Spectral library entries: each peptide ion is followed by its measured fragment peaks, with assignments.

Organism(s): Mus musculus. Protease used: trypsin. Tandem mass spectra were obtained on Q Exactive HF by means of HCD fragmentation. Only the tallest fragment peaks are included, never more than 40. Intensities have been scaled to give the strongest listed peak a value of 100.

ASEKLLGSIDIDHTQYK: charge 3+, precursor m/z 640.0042
136.0758/26 [immonium Y]  147.1130/43 [y1+]  159.0770/15 [b2+]  199.1805/25  201.1236/24 [internal SI]  218.1503/31  229.1185/19 [internal ID]  240.1345/64 [internal EK-H2O]  258.1454/26 [internal EK]  270.1088/20 [b3-H2O+]
310.1764/34 [y2+]  338.6741/27 [y5++]  371.2296/19 [internal EKL]  373.1721/18 [internal GSID]  396.1873/16 [y6++]  416.2140/19 [b4+]  452.7289/26 [y7++]  510.2438/19 [y8++]  511.2886/37 [b5-H2O+]  529.2988/57 [b5+]
539.2839/49 [y4+]  582.8347/26  642.3847/31 [b6+]  658.3344/16 [y5-H2O+]  676.3421/65 [y5+]  695.3533/42 [y12++]  699.4050/16 [b7+]  749.3889/18  751.8991/20 [y13++]  752.3996/22 [y13++ M+1]
768.4239/23 [b8-H2O+]  773.3613/17 [y6-H2O+]  786.4368/43 [b8+]  791.3690/87 [y6+]  904.4520/41 [y7+]  1001.4635/20 [y8-H2O+]  1014.5504/34 [b10+]  1019.4790/100 [y8+]  1062.5405/21  1276.6171/39 [y11+]
Confidence: 0.99